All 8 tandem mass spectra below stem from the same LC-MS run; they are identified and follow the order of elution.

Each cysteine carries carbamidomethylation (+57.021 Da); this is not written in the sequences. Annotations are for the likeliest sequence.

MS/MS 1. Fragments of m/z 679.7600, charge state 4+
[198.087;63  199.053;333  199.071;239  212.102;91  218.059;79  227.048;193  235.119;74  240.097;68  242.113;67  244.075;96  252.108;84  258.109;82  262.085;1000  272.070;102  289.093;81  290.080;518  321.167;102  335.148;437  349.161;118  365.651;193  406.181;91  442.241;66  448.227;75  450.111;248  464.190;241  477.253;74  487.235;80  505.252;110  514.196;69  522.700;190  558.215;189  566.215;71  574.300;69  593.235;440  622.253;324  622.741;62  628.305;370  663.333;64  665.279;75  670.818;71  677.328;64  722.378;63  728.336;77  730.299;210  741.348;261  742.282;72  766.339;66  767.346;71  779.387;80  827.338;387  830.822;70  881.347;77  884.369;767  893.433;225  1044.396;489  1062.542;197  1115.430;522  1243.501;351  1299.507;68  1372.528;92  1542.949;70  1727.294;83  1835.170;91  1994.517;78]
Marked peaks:
y2 +CR: 335.148
y3 +E: 464.190
y4 +E: 593.235
y5 +H: 730.299
y5++: 365.651
y6 +P: 827.338
y7 +G: 884.369
y8 +C: 1044.396
y8++: 522.700
y9 +A: 1115.430
y9++: 558.215
y11 +GA: 1243.501
y11++: 622.253
y12 +E: 1372.528
y14++ +CQ: 830.822
y15++ +T: 881.347
b2 +CE: 290.080
b3 +C: 450.111
y8-NH3++: 514.196
y13-NH3++: 742.282
b2-H2O: 272.070
a2: 262.085
GPG internal: 212.102
CG internal: 218.059
PH internal: 235.119
QE-H2O internal: 240.097
GGH internal: 252.108
QE internal: 258.109
PGGH internal: 349.161
PGGHV internal: 448.227
Putative IDs:
- CECGPGGHVTCQEGAACGPHEECR selected as M+1 - fairly confident

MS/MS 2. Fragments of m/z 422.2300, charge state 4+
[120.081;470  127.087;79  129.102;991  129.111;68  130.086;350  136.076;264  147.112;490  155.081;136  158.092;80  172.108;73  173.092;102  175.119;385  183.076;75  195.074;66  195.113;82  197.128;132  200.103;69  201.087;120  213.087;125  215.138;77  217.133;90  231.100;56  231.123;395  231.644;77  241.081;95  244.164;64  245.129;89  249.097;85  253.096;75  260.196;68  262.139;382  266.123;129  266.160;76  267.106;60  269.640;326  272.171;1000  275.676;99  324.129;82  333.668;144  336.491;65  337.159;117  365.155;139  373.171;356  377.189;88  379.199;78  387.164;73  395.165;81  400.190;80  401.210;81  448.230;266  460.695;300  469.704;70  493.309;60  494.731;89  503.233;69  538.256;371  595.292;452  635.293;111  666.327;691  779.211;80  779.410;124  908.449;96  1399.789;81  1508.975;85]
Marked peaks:
y1 +R: 175.119
y2 +P: 272.171
y3 +E: 401.210
y4++ +H: 269.640
y5 +G: 595.292
y6 +A: 666.327
y6++: 333.668
y7 +I: 779.410
y8 +E: 908.449
b2 +KH: 266.160
y1-NH3: 158.092
b3-NH3: 377.189
b4-NH3: 448.230
AGH internal: 266.123
GHE internal: 324.129
HQA internal: 337.159
AGHE internal: 395.165
Putative IDs:
- KHQALQAEIAGHEPR selected as M+1 - fairly confident

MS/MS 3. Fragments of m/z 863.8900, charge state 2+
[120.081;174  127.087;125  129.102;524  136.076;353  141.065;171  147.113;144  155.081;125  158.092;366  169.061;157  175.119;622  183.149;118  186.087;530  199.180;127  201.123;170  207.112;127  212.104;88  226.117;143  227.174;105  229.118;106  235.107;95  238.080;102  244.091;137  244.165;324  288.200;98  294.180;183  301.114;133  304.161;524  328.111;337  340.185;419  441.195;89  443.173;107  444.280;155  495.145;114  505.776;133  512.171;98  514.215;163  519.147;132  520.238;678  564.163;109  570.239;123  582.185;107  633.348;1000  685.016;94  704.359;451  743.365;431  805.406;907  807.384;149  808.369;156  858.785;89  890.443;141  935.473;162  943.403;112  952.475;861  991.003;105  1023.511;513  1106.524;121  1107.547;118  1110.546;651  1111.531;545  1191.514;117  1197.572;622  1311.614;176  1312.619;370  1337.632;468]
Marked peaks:
y1 +R: 175.119
y2 +E: 304.161
y4 +SE: 520.238
y6 +AL: 704.359
y7 +T: 805.406
y8 +F: 952.475
y9 +A: 1023.511
y10 +S: 1110.546
y11 +S: 1197.572
y12 +N: 1311.614
b2 +NA: 186.087
b3 +D: 301.114
b2-NH3: 169.061
b5-NH3: 512.171
a2: 158.092
LS internal: 201.123
imm F: 120.081
y12 M+1: 1312.619
Putative IDs:
- NADNNSSAFTALSEER selected as M+1 - fairly confident

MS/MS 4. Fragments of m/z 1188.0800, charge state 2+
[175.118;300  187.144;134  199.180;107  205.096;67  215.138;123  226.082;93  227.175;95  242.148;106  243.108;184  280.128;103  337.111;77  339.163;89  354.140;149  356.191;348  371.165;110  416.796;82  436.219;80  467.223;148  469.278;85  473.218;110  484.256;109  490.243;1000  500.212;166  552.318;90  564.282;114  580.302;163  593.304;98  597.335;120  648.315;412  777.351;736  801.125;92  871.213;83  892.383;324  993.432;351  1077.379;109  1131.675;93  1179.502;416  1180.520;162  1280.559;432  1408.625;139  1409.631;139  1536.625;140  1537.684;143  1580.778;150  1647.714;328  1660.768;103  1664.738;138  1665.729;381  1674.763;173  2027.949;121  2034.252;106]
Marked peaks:
y1 +R: 175.118
y4 +PSM: 490.243
y6 +GT: 648.315
y7 +E: 777.351
y8 +D: 892.383
y9 +T: 993.432
y10 +W: 1179.502
y11 +T: 1280.559
y12 +Q: 1408.625
y14 +QQ: 1664.738
b2 +LL: 227.175
b4 +QN: 469.278
b5 +Q: 597.335
y4-NH3: 473.218
y14-NH3: 1647.714
b5-NH3: 580.302
b13-NH3: 1580.778
a2: 199.180
LQ internal: 242.148
QN internal: 243.108
LQN internal: 356.191
QNQ internal: 371.165
y12 M+1: 1409.631
y14 M+1: 1665.729
Putative IDs:
- LLQNQIQQQTWTDEGTPSMR selected as M+1 - fairly confident

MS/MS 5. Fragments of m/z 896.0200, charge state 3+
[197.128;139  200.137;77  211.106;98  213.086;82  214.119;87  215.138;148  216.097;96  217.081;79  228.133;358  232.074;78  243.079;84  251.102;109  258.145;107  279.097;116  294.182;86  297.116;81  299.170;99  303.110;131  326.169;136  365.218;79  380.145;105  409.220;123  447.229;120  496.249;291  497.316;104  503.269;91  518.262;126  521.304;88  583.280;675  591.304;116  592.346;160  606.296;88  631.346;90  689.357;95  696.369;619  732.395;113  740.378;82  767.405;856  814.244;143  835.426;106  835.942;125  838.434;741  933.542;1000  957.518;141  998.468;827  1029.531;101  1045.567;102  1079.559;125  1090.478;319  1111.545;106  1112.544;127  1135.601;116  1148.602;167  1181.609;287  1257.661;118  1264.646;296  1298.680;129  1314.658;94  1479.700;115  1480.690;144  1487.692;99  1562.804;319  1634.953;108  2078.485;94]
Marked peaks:
y3 +YAR: 409.220
y4 +S: 496.249
y5 +S: 583.280
y6 +L: 696.369
y7 +A: 767.405
y8 +A: 838.434
y9 +C: 998.468
y10 +L: 1111.545
b2 +YD: 279.097
b3 +T: 380.145
b6 +CNC: 814.244
a2: 251.102
CAA internal: 303.110
y10 M+1: 1112.544
Putative IDs:
- YDTCNCQNNEDCLCAALSSYAR selected as M+1 - fairly confident

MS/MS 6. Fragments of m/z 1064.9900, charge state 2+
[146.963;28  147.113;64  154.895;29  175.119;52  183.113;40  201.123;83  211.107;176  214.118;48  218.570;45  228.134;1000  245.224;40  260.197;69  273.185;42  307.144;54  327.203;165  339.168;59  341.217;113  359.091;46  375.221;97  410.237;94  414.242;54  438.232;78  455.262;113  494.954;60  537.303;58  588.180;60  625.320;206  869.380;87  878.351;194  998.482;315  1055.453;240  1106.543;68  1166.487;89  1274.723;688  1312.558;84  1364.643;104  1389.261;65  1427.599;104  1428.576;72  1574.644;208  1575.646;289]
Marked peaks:
y1 +K: 147.113
y2 +L: 260.197
y3 +D: 375.221
y5 +SY: 625.320
y7 +ED: 869.380
y9 +GE: 1055.453
y11 +EQ: 1312.558
y12 +D: 1427.599
y13 +F: 1574.644
b2 +VQ: 228.134
b3 +L: 341.217
b4 +N: 455.262
y10-NH3: 1166.487
b2-NH3: 211.107
b4-NH3: 438.232
b5-NH3: 537.303
NV internal: 214.118
LNV internal: 327.203
y13 M+1: 1575.646
Putative IDs:
- VQLNVFDEQGEEDSYDLK selected as M+1 - fairly confident

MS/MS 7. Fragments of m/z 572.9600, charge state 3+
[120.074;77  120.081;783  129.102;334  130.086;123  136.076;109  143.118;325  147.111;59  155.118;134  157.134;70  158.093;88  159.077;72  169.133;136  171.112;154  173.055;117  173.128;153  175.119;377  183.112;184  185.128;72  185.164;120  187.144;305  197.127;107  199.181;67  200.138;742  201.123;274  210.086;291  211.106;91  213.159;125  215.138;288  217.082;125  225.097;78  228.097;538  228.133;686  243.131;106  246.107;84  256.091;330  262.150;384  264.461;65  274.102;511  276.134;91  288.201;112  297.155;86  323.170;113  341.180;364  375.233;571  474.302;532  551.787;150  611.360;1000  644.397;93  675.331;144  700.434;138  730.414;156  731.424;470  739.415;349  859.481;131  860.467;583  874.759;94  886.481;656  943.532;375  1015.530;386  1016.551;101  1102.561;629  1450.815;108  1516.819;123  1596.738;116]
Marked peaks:
y1 +R: 175.119
y2 +S: 262.150
y3 +I: 375.233
y4 +V: 474.302
y5 +H: 611.360
y6 +Q: 739.415
y7 +F: 886.481
y8 +E: 1015.530
y9 +S: 1102.561
y9++: 551.787
b2 +DG: 173.055
b3 +T: 274.102
y1-NH3: 158.093
b3-H2O: 256.091
a3: 246.107
GT internal: 159.077
LS-CO internal: 173.128
LS-H2O internal: 183.112
VI-CO internal: 185.164
TI-CO internal: 187.144
TI-H2O internal: 197.127
IN-CO internal: 200.138
LS internal: 201.123
VI internal: 213.159
TI internal: 215.138
SE internal: 217.082
IN internal: 228.133
FQ internal: 276.134
imm F: 120.081
Putative IDs:
- DGTINLSEFQHVISR selected as M+1 - fairly confident

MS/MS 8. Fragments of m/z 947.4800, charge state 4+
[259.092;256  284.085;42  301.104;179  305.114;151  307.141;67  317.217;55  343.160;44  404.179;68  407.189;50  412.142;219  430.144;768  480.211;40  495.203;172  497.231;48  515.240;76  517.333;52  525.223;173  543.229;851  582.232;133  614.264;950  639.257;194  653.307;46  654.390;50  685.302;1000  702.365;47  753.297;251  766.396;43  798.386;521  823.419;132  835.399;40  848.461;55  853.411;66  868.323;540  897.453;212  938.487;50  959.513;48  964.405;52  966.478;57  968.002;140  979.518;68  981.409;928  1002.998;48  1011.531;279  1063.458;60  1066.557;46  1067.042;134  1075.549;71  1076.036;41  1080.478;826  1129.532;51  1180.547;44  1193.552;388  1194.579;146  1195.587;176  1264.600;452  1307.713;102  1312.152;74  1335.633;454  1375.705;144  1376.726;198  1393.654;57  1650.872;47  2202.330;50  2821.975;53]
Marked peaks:
y3 +GLK: 317.217
y5 +TV: 517.333
y6 +H: 654.390
y8 +GH: 848.461
y9 +M: 979.518
y18++: 968.002
y19++ +S: 1011.531
y20++ +Q: 1075.549
y13-NH3++: 702.365
y14-NH3++: 766.396
y18-NH3++: 959.513
y19-NH3++: 1002.998
y20-H2O++: 1066.557
y20-NH3++: 1067.042
b3-H2O: 284.085
b4-H2O: 412.142
b5-H2O: 525.223
b9-H2O: 853.411
b10-H2O: 966.478
b11-H2O: 1129.532
Putative IDs:
- EGDQIVGATIYFDNLQSGEVTQLLNTMGHHTVGLK selected as M+1 - fairly confident

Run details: Sample origin: Homo sapiens. Sample details: material: colon mucosa biopsy (sigmoid); clinical group: healthy control; method: nanoLC C18, Q Exactive Plus, positive DDA, label-free. Enzyme: trypsin. Dissociation method: HCD.